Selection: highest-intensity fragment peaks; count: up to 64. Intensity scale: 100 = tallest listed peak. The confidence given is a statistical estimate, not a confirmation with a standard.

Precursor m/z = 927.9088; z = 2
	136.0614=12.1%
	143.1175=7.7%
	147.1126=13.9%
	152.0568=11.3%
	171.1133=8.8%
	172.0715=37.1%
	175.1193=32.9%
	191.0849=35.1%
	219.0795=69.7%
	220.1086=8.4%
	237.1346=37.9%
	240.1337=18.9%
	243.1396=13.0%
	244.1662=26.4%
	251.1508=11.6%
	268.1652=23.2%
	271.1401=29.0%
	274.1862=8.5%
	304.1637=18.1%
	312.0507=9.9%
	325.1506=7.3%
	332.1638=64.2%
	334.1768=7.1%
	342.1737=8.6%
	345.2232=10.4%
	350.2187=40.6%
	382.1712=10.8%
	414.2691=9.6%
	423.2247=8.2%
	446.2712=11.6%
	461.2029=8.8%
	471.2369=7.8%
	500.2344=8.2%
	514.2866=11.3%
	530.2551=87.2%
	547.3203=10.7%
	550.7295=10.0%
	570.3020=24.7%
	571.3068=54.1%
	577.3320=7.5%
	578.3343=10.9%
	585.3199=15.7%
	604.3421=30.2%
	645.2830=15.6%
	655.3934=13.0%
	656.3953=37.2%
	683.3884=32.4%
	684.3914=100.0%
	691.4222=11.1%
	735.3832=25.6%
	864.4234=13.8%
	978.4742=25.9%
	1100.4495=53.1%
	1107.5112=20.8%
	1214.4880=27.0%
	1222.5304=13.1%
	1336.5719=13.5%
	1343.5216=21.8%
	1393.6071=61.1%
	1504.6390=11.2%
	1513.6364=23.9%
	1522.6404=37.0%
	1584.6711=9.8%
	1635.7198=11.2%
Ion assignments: 172.0715: b2, 175.1193: y1, 271.1401: b3, 304.1637: y2, 325.1506: b4-NH3, 342.1737: b4, 382.1712: b5-NH3, 530.2551: y4, 550.7295: y9++, 645.2830: y5, 1100.4495: y9, 1214.4880: y10, 1343.5216: y11, 1513.6364: y13, 1584.6711: y14
Match: GNVAGLENPNEDDPEER (confident)
Chemical formula: C74H115N23O33 | Share of listed intensity explained: 27% | Bond coverage: 10 of 16 | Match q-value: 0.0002 | Protein: UBX domain-containing protein 4 (ubxn-4, P34631) | Protein positions: 442-458 | Neutral mass: 1853.803 Da

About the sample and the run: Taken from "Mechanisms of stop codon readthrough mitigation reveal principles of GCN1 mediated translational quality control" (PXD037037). The study's record names Caenorhabditis elegans and Homo sapiens. Protease: trypsin. Spectra from Q Exactive HF, fragmentation method HCD.